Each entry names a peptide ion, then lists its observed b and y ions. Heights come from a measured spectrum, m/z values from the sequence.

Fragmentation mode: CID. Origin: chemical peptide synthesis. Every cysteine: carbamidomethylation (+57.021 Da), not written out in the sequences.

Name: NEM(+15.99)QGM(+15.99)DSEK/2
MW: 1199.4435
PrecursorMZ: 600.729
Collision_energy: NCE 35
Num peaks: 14
244.093 115 b2
276.155 107 y2
363.187 301 y3
391.128 299 b3
478.214 344 y4
479.186 675 y8 2+
543.708 999 y9 2+
576.208 987 b5
625.250 614 y5
682.271 570 y6
810.330 553 y7
838.271 115 b7
957.365 501 y8
1086.408 169 y9

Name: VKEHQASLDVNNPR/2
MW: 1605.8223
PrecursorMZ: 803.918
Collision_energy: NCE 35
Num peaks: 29
272.172 140 y2
386.215 37 y3
390.704 50 b7 2+
414.222 104 y7 2+
447.246 144 b8 2+
457.738 117 y8 2+
494.272 242 b4
500.258 140 y4
557.286 83 y10 2+
599.326 679 y5
611.315 118 b11 2+
622.331 228 b5
668.336 113 b12 2+
690.337 418 y12 2+
693.368 220 b6
714.353 687 y6
754.384 496 y13 2+
780.400 342 b7
827.437 368 y7
893.484 246 b8
914.469 390 y8
985.506 999 y9
1008.511 396 b9
1107.579 44 b10
1113.565 408 y10
1250.624 89 y11
1335.665 176 b12
1379.666 132 y12
1432.718 70 b13

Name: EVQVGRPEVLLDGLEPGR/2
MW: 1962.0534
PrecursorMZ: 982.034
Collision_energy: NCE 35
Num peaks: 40
329.193 127 y3
357.177 23 b3
456.245 5 b4
458.236 8 y4
485.272 12 y9 2+
497.769 11 b9 2+
513.267 14 b5
554.311 10 b10 2+
571.320 5 y5
599.327 10 y11 2+
628.341 681 y6
668.367 26 b12 2+
669.368 64 b6
743.368 35 y7
753.420 37 b14 2+
754.415 45 y14 2+
766.421 38 b7
817.941 33 b15 2+
856.452 27 y8
866.467 122 b16 2+
867.979 75 y16 2+
895.463 123 b8
917.513 395 y17 2+
969.536 68 y9
994.532 14 b9
1068.605 122 y10
1107.616 46 b10
1197.647 16 y11
1220.700 33 b11
1294.700 238 y12
1335.727 999 b12
1392.748 22 b13
1450.801 36 y13
1505.832 69 b14
1507.823 18 y14
1606.891 25 y15
1634.875 221 b15
1734.950 2 y16
1788.949 23 b17
1834.018 15 y17

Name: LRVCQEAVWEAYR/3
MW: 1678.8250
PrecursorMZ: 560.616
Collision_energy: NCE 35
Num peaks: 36
175.119 23 y1
185.134 3 b3 2+
205.113 1 y3 2+
265.149 1 b4 2+
269.635 5 y4 2+
270.192 22 b2
329.179 15 b5 2+
338.182 173 y2
362.674 427 y5 2+
369.261 13 b3
393.700 73 b6 2+
409.219 316 y3
412.208 174 y6 2+
429.219 526 b7 2+
447.727 28 y7 2+
478.753 883 b8 2+
512.248 14 y8 2+
529.292 26 b4
538.262 490 y4
571.792 314 b9 2+
576.278 8 y9 2+
636.314 440 b10 2+
656.293 3 y10 2+
657.350 27 b5
671.832 339 b11 2+
724.341 999 y5
753.364 95 b12 2+
783.878 2 y12 2+
786.393 48 b6
823.410 213 y6
857.430 211 b7
894.447 45 y7
956.498 335 b8
1023.489 5 y8
1142.578 7 b9
1151.548 1 y9

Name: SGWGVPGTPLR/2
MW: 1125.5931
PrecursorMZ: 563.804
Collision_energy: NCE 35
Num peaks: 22
175.119 21 y1
272.166 7 y5 2+
288.203 40 y2
320.692 4 y6 2+
331.140 35 b3
370.227 24 y7 2+
385.256 33 y3
388.162 43 b4
487.230 606 b5
491.777 44 y9 2+
520.288 6 y10 2+
543.325 9 y5
584.283 6 b6
640.378 999 y6
641.304 157 b7
739.446 16 y7
742.352 29 b8
796.468 66 y8
839.405 16 b9
952.489 24 b10
982.547 1 y9
1039.568 2 y10

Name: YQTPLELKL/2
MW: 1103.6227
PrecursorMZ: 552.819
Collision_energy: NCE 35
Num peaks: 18
260.197 153 y2
292.129 615 b2
308.207 1 y5 2+
356.734 4 y6 2+
373.281 144 y3
393.177 212 b3
407.258 16 y7 2+
471.287 22 y8 2+
487.271 82 b8 2+
502.324 57 y4
603.314 29 b5
615.408 10 y5
712.460 534 y6
732.356 82 b6
813.508 999 y7
845.440 184 b7
941.567 12 y8
973.535 34 b8

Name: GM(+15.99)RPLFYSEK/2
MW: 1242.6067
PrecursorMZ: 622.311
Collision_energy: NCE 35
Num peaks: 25
205.064 24 b2
276.155 173 y2
286.155 42 b5 2+
337.163 5 y5 2+
359.689 27 b6 2+
361.165 245 b3
363.187 442 y3
441.221 162 b7 2+
442.232 40 y7 2+
458.218 107 b4
484.737 109 b8 2+
520.282 181 y8 2+
526.251 655 y4
549.258 168 b9 2+
571.302 403 b5
593.800 199 y9 2+
673.319 200 y5
718.370 404 b6
786.403 163 y6
881.434 614 b7
883.456 712 y7
968.466 368 b8
1039.557 32 y8
1097.508 999 b9
1186.593 5 y9

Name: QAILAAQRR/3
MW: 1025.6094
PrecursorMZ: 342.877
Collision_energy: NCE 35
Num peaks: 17
166.114 7 y2 2+
175.119 122 y1
200.103 21 b2
265.662 6 y4 2+
313.187 15 b3
331.220 150 y2
357.722 715 y6 2+
414.264 999 y7 2+
426.756 166 b8 2+
449.783 120 y8 2+
459.279 16 y3
497.308 8 b5
530.316 6 y4
568.345 2 b6
601.353 5 y5
696.404 1 b7
714.437 2 y6

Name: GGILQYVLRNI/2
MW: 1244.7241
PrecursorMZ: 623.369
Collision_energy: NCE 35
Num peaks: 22
228.134 14 b3
246.145 53 y2
341.218 12 b4
389.235 3 y6 2+
402.246 111 y3
453.264 3 y7 2+
469.277 28 b5
500.801 134 b9 2+
515.330 83 y4
557.822 405 b10 2+
566.348 815 y9 2+
594.859 999 y10 2+
614.398 191 y5
632.340 13 b6
731.409 58 b7
777.462 51 y6
844.493 111 b8
905.520 34 y7
1000.594 346 b9
1018.604 13 y8
1114.637 30 b10
1131.688 9 y9

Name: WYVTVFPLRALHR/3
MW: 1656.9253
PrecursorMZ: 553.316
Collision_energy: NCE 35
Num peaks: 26
175.119 44 y1
213.135 8 y3 2+
312.178 20 y2
326.704 31 y5 2+
350.150 310 b2
383.246 19 y6 2+
425.262 65 y3
431.772 255 y7 2+
449.218 127 b3
496.299 59 y4
505.306 658 y8 2+
554.841 4 y9 2+
605.364 464 y10 2+
617.343 30 b10 2+
649.334 43 b5
652.400 41 y5
654.899 999 y11 2+
736.430 263 y12 2+
742.414 38 b12 2+
765.484 44 y6
796.403 10 b6
862.537 16 y7
893.456 5 b7
1009.605 2 y8
1108.674 1 y9
1346.762 1 b11

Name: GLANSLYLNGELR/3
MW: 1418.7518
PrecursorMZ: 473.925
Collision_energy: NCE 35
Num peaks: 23
171.113 200 b2
175.119 318 y1
209.126 17 y3 2+
237.637 43 y4 2+
242.150 108 b3
288.203 999 y2
294.659 172 y5 2+
351.201 405 y6 2+
356.193 113 b4
432.732 430 y7 2+
443.225 201 b5
474.267 46 y4
489.274 76 y8 2+
556.309 301 b6
588.310 724 y5
589.812 405 y10 2+
625.330 801 y11 2+
681.872 50 y12 2+
701.394 290 y6
719.372 296 b7
832.456 131 b8
864.457 14 y7
946.499 17 b9